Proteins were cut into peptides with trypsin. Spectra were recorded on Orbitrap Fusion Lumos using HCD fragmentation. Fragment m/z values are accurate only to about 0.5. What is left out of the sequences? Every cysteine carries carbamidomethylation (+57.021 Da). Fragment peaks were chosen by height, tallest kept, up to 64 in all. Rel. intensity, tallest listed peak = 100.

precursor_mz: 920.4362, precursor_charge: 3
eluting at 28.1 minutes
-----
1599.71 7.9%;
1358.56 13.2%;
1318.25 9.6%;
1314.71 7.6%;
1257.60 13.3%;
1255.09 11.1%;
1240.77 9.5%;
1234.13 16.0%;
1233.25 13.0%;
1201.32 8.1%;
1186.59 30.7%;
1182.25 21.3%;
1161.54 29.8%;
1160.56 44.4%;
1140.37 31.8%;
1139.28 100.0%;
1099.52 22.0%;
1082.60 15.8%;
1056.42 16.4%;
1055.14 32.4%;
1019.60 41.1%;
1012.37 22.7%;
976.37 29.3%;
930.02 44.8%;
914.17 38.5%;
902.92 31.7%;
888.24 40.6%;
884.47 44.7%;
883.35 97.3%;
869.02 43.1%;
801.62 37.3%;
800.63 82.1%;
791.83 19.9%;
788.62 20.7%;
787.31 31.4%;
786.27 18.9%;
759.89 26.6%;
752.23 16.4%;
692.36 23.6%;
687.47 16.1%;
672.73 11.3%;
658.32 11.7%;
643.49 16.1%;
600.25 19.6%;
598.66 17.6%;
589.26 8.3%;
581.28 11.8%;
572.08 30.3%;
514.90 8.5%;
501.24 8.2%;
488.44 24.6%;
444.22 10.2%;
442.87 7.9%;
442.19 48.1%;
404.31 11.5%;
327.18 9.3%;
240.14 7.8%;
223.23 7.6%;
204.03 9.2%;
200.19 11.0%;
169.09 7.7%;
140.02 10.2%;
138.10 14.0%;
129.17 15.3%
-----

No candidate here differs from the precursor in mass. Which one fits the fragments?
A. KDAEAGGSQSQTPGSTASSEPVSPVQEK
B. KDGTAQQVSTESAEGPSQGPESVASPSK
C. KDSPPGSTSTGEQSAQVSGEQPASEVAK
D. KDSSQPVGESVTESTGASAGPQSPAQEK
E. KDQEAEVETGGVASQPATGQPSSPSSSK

Answer: A, KDAEAGGSQSQTPGSTASSEPVSPVQEK. Matched fragment ions of the b and y series: 21 for A, 1 for B, 2 for C, 10 for D and 5 for E.

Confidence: 0.99
Fragment annotation: y3 (404.31); y8^2 (442.19); b4 (444.22); b6 (572.08); y5 (600.25); y6 (687.47); b15-H2O^2 (692.36); b16^2 or y15^2 (752.23); y7 (786.27); b17^2 (787.31); y16^2 (800.63); y8 (883.35); y8 iso1 (884.47); b20-H2O^2 (930.02); y9 (1012.37); y10-NH3 (1082.60); y10 (1099.52); b12 (1160.56); b12 iso1 (1161.54); y11 (1186.59); y12 (1257.60); b14 (1314.71); y13 (1358.56); y16 (1599.71)